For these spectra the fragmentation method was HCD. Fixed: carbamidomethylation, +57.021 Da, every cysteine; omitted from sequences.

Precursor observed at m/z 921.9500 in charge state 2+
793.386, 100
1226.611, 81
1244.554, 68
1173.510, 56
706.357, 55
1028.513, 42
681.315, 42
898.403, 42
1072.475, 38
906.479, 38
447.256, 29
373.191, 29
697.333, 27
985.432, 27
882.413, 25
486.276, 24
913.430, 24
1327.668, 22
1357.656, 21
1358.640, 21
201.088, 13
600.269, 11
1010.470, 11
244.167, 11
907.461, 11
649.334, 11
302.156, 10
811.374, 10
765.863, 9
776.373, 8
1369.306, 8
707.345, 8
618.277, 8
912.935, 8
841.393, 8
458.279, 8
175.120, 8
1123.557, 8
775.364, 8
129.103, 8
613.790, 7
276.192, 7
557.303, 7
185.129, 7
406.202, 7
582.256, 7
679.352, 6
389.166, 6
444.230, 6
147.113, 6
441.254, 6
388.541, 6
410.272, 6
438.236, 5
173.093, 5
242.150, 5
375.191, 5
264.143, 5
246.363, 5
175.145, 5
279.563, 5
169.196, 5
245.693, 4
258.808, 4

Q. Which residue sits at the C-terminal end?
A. Arginine (R).

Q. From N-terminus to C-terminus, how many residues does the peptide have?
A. Residue count: 19.

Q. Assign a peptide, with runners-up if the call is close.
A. IAIGMLATSSGGSQYSGSR - 90%

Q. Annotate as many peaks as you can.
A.
175.120: y1
406.202: y4
697.333: y6
841.393: y8
898.403: y9
985.432: y10
1072.475: y11
1173.510: y12
1244.554: y13
1357.656: y14
185.129: b2
486.276: b5
458.279: a5
912.935: precursor-H2O++
913.430: precursor-NH3++
242.150: internal AIG
302.156: internal IGM
373.191: internal AIGM

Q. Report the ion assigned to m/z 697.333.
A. Ion y6 is the peak at m/z 697.333: the last 6 residues (QYSGSR), charge 1+.